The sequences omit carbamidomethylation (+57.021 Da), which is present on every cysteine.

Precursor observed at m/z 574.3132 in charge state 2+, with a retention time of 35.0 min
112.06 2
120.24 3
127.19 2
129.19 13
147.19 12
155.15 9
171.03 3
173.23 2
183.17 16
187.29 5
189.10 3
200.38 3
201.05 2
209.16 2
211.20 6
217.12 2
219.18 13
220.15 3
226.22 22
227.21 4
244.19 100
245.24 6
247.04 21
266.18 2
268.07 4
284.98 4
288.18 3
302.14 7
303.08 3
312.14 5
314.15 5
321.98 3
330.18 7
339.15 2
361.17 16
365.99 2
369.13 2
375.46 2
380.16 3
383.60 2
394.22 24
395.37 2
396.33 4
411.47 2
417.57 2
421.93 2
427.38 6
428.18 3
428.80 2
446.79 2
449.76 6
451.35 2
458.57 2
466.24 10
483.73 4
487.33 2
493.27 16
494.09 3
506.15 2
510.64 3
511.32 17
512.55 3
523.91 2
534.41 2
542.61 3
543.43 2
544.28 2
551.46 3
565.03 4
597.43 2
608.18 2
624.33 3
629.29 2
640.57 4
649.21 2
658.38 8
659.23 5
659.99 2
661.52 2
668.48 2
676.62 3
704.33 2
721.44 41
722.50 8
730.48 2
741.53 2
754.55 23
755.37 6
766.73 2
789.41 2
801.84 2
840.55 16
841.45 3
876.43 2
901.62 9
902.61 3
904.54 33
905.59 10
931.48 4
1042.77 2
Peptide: M[Oxidation]VFPGIKDPK - 0.99
Precursor mass error: +1.0 ppm
Explained intensity: 44%
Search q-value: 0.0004
Protein match: C-type cytochrome (cycA, A0A1S1P5L5)
Stretches of unproven order: M1-V2, P4-I6, K7-D8
Peak assignments: y1 (147.19) | y2 (244.19) | y4 (487.33) | y7 (754.55) | y8 (901.62) | b2 (247.04) | b3 (394.22) | b8 (904.54) | y1-H2O (129.19) | y2-H2O (226.22) | a2 (219.18) | b3+i (395.37) | y7+i (755.37) | y8+i (902.61) | b8+i (905.59)

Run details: The origin of the sample is Methylorubrum extorquens PA1. Sample details: strain: PA1; material: bacterial cells. Digestion was done with trypsin. Precursors were fragmented using HCD; instrument: Orbitrap Fusion. MS2 resolution: low (0.5 m/z tolerance).